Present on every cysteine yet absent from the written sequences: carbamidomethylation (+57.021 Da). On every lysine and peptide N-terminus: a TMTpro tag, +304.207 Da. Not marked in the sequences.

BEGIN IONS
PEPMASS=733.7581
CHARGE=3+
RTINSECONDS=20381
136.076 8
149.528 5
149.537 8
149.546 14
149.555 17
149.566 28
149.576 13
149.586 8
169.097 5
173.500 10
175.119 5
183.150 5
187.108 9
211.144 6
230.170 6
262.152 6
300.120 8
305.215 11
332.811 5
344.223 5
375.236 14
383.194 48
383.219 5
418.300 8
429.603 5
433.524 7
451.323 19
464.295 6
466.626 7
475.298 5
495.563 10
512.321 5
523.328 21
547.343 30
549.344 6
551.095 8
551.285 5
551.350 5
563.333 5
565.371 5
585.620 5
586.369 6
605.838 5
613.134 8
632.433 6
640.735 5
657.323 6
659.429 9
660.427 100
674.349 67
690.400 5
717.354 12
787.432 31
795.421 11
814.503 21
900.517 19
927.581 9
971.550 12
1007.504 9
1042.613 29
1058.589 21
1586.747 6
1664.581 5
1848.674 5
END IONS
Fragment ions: 169.097 -> VS-H2O internal, 175.119 -> y(1)+, 183.150 -> IP-CO internal, 187.108 -> VS internal, 211.144 -> IP internal, 262.152 -> y(2)+, 300.120 -> PSD internal, 305.215 -> tag ion, 375.236 -> y(3)+, 383.194 -> PGLD internal, 418.300 -> b(1)+, 547.343 -> b(2)+, 632.433 -> a(3)+, 657.323 -> y(6)-NH3+, 660.427 -> b(3)+, 674.349 -> y(6)+, 787.432 -> y(7)+, 814.503 -> b(5)+, 900.517 -> y(8)+, 927.581 -> b(6)+, 971.550 -> y(9)+, 1042.613 -> b(7)+, 1058.589 -> y(10)+
Peptide: IEIPGLDVSALLPSDLSR
P(correct): 0.99
Lower-ranked matches: none
PTMs: only the fixed ones; Elemental formula: C92[13C]7H168N22[15N]2O31; Precursor error: +1.9 ppm; Intensity explained: 58%; Backbone bonds with an ion: 14 of 17; Taxon: Mus musculus; Precursor neutral mass: 2198.252 Da

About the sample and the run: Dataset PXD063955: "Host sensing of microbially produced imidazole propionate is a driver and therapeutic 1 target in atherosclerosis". The sample was obtained from Mus musculus. Digestion was done with trypsin. The fragmentation method was HCD, and the measurements were made on Orbitrap Fusion.